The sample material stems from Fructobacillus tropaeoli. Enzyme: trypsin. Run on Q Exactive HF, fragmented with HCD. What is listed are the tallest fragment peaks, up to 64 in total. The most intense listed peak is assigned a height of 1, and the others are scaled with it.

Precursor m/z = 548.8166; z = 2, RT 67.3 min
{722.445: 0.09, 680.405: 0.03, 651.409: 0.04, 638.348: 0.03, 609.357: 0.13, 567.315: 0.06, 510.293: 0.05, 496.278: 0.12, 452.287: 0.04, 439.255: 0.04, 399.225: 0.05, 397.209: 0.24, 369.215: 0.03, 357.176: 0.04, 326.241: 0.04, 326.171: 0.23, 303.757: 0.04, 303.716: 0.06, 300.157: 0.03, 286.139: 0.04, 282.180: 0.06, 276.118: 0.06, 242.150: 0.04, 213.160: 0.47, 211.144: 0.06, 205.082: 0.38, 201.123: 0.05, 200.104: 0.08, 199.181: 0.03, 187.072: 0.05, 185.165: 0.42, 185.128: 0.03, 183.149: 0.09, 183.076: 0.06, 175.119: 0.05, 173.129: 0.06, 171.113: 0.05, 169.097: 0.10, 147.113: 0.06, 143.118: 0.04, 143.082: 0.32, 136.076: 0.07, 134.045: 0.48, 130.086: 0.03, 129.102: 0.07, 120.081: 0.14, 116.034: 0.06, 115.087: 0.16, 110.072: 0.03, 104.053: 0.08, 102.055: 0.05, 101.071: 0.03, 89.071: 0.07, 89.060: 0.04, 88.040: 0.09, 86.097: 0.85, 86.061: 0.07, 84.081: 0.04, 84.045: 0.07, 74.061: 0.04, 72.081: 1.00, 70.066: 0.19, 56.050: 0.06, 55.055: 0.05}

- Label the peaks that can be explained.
  134.045 [y1 +D], 205.082 [y2 +A], 276.118 [y3 +A], 213.160 [b2 +LV], 326.241 [b3 +L], 651.409 [b6 +PID], 722.445 [b7 +A], 116.034 [y1-H2O], 187.072 [y2-H2O], 357.176 [y4-H2O], 185.165 [a2], 115.087 [int(AA-CO)], 143.082 [int(AA)], 143.118 [int(AV-CO)], 171.113 [int(AV)], 183.149 [int(LP-CO)], 211.144 [int(LP)], 242.150 [int(AVA)], 286.139 [int(DAV)], 300.157 [int(IDA)], 326.171 [int(PID)], 397.209 [int(PIDA)], 399.225 [int(IDAV)], 439.255 [int(LPID)], 496.278 [int(PIDAV)], 567.315 [int(PIDAVA)], 70.066 [Imm-P], 72.081 [Imm-V], 86.097 [Imm-L/I], 88.040 [Imm-D]

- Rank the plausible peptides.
  LVLPIDAVAAD
Match probability: 0.99